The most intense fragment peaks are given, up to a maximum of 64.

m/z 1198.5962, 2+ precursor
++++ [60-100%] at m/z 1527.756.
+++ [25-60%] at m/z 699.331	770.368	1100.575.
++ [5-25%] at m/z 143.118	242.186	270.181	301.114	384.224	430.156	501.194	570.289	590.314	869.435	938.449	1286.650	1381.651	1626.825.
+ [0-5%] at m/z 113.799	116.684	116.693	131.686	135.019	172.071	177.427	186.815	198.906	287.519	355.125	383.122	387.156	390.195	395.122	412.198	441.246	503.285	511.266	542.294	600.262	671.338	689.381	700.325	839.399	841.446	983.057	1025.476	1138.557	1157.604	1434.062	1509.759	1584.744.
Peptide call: (+57.02)-IVNGEEAVPGSWPWQVSLQDK, 0.75
Fragment annotation:
y3	390.195
y4	503.285
y5	590.314
y6	689.381
y9	1100.575
y10	1286.650
y13	1527.756
y14	1626.825
b2	270.181
b3	384.224
b4	441.246
b5	570.289
b6	699.331
b7	770.368
b8	869.435
y13-H2O	1509.759
a1	143.118
a2	242.186
a5	542.294
a6	671.338
int NG	172.071
int NGE	301.114
int PWQ	412.198
int NGEE	430.156
int PWQV	511.266

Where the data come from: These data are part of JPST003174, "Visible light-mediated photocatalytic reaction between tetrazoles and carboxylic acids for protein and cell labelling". Digestion was done with trypsin. The fragmentation method was HCD.